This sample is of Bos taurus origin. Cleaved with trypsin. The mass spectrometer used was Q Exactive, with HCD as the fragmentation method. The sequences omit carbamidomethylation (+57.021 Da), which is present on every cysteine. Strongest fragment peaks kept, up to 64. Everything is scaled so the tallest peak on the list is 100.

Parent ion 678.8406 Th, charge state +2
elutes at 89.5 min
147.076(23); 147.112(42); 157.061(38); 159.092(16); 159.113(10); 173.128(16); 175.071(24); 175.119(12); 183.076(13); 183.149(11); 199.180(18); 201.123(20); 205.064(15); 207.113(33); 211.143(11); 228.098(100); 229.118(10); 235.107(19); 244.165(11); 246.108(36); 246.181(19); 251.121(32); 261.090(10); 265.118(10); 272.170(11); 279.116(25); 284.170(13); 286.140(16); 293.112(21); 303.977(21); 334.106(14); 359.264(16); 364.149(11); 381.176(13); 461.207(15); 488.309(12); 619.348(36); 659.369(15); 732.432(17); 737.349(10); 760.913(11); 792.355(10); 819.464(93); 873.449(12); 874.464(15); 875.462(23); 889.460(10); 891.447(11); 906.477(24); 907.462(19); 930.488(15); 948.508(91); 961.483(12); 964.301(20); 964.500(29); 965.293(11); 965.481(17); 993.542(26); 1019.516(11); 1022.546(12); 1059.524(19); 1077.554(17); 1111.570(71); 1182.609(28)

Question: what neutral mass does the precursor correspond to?
From (m/z − 1.00728) × 2 we get 1355.667 Da.

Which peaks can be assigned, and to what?
m/z 147.11: y1 +K
m/z 246.18: y2 +V
m/z 359.26: y3 +I
m/z 488.31: y4 +E
m/z 619.35: y5 +M
m/z 732.43: y6 +L
m/z 819.46: y7 +S
m/z 948.51: y8 +E
m/z 1111.57: y9 +Y
m/z 1182.61: y10 +A
m/z 175.07: b2 +SS
m/z 246.11: b3 +A
m/z 930.49: y8-H2O
m/z 157.06: b2-H2O
m/z 228.10: b3-H2O
m/z 147.08: a2
m/z 173.13: internal SL-CO
m/z 201.12: internal SL
m/z 207.11: internal AY-CO
m/z 235.11: internal AY
m/z 261.09: internal ME
m/z 265.12: internal YE-CO
m/z 293.11: internal YE
m/z 364.15: internal AYE
m/z 461.21: internal ESLM

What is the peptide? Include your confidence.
{"SSAYESLMEIVK": "high, 99%"}

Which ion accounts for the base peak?
m/z 228.098 = b3-H2O; the first 3 residues (SSA), charge 1+ after loss of water.

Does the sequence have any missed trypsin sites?
It has none.

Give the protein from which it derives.
Importin subunit beta-1 (KPNB1, E1BFV0), residues 526 to 537.

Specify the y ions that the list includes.
y1, y2, y3, y4, y5, y6, y7, y8, y9 and y10.